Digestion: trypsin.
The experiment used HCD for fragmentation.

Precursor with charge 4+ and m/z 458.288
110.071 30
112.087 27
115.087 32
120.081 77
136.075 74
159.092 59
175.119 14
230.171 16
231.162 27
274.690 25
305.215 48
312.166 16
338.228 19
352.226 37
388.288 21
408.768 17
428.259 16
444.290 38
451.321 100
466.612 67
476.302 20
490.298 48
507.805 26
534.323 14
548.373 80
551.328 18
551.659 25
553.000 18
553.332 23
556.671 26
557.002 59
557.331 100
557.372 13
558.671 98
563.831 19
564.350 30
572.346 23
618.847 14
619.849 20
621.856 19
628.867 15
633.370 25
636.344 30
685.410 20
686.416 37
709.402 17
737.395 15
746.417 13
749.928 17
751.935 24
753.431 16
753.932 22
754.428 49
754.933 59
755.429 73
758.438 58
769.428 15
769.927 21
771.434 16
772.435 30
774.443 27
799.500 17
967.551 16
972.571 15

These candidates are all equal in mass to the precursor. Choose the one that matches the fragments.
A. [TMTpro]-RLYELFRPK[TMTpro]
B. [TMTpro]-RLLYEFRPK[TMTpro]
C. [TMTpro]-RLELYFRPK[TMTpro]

Answer: C

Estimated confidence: 99%
Peaks accounted for:
imm(R-NH3) 112.087
imm(F) 120.081
imm(Y) 136.075
b1 2+ 231.162
y2 2+ 274.690
intact tag 305.215
b3 2+ 352.226
b4 2+ 408.768
b7 3+ 428.259
y1 451.321
b5 2+ 490.298
y5 2+ 507.805
y2 548.373
b2-NH3 557.372
b6 2+ 563.831
y6 2+ 564.350
y7 2+ 628.867
b7-NH3 2+ 633.370
y8 2+ 685.410
b3-NH3 686.416
b4-NH3 799.500